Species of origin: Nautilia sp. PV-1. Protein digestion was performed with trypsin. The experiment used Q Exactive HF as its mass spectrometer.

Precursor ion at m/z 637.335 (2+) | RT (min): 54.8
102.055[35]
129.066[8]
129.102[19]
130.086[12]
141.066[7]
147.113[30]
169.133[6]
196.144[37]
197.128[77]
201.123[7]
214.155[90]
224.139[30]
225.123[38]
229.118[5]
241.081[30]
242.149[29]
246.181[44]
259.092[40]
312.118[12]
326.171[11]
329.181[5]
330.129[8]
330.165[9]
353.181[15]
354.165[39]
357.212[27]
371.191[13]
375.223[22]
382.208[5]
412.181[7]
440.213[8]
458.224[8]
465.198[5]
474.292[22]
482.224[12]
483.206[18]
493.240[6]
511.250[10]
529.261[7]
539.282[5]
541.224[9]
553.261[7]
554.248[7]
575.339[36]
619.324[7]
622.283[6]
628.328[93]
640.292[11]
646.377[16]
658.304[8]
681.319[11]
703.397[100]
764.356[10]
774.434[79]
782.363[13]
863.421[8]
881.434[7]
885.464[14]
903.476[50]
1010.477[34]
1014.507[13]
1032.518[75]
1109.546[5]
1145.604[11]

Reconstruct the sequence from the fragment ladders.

A precursor at m/z 637.335 with charge 2+ means a neutral mass of 1272.655 Da.

y-ion ladder, read starting at the C-terminus, from H2O plus a proton (19.018):
y1 147.113: +128.095 = K
y2 246.181: +99.068 = V
y3 375.223: +129.042 = E
y4 474.292: +99.069 = V
y5 575.339: +101.047 = T
y6 646.377: +71.038 = A
y7 703.397: +57.020 = G
y8 774.434: +71.037 = A
y9 903.476: +129.042 = E
y10 1032.518: +129.042 = E
y11 1145.604: +113.086 = L/I
MH+ - last y ion: 128.06 = Q

Stepping through the b ions from the N-terminus, beginning from a proton (1.007):
b2 242.149: +241.142 = a gap that may be L/I + Q (this step gives no order)
b3 371.191: +129.042 = E

It matches QLEEAGATVEVK, which is 1272.656 Da by calculation. The ladders do not distinguish L from I.

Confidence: 0.99
Assignments:
102.055: Imm-E
129.066: internal AG
129.102: y1-H2O
130.086: y1-NH3
147.113: y1
201.123: internal TV
214.155: a2
224.139: b2-H2O
225.123: b2-NH3
229.118: internal VE
241.081: internal EE-H2O
242.149: b2
246.181: y2
259.092: internal EE
312.118: internal EEA-H2O
329.181: internal GATV
330.129: internal EEA
330.165: internal TVE
353.181: b3-H2O
354.165: b3-NH3
357.212: y3-H2O
371.191: b3
375.223: y3
474.292: y4
482.224: b4-H2O
483.206: b4-NH3
553.261: b5-H2O
554.248: b5-NH3
575.339: y5
628.328: prec-H2O^2
646.377: y6
681.319: b7-H2O
703.397: y7
774.434: y8
782.363: b8-H2O
881.434: b9-H2O
885.464: y9-H2O
903.476: y9
1010.477: b10-H2O
1014.507: y10-H2O
1032.518: y10
1109.546: b11-H2O
1145.604: y11